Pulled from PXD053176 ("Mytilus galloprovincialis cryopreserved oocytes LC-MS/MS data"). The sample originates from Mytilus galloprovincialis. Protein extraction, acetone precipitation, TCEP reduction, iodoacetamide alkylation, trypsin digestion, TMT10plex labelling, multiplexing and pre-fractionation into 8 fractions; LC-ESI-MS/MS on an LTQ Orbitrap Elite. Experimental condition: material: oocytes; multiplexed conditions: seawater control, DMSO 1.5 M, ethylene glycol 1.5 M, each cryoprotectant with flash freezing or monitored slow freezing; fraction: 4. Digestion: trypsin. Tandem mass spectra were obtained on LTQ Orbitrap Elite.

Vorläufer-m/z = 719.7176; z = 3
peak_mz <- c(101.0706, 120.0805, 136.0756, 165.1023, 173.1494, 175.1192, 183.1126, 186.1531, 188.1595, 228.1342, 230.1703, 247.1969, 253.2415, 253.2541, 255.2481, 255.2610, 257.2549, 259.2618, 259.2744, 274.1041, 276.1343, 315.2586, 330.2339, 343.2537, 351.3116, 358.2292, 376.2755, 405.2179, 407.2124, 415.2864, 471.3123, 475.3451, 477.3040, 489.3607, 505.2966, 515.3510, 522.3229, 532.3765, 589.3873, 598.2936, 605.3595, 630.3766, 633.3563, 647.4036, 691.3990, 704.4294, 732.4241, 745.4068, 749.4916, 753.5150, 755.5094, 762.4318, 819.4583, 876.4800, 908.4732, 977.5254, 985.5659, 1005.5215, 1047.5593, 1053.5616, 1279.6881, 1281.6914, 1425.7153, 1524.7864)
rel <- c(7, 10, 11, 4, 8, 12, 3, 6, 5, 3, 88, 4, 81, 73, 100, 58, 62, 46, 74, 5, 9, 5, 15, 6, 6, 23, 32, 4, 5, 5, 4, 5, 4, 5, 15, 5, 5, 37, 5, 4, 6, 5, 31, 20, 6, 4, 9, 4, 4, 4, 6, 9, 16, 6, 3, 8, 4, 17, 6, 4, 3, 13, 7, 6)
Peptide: [TMT6plex]-QFQVSGEVQYN[Deamidated]DK[TMT6plex]R
Estimated confidence: confident
Runners-up: none
Molecular formula: C89[13C]8H151N23[15N]2O30 | Theoretical neutral mass: 2156.1268 Da | Mass error: +1.9 ppm | Explained intensity: 37% | Protein's organism: Mytilus galloprovincialis | Order not shown by the fragments: Q9-Y10
Fragment ions: 230.1703: whole tag | 532.3765: y(2) | 633.3563: b(3) | 358.2292: b(1) | 647.4036: y(3) | 1005.5215: b(7) | 819.4583: b(5) | 505.2966: b(2) | 330.2339: a(1) | 175.1192: y(1) | 136.0756: imm Y | 120.0805: imm F | 732.4241: b(4) | 762.4318: y(4) | 977.5254: a(7) | 1425.7153: y(10) | 101.0706: imm Q | 605.3595: a(3) | 876.4800: b(6) | 1524.7864: y(11) | 515.3510: y(2)-NH3 | 630.3766: y(3)-NH3 | 274.1041: SGE internal | 704.4294: a(4) | 477.3040: a(2) | 745.4068: y(4)-NH3 | 1053.5616: y(6) | 908.4732: y(5)-NH3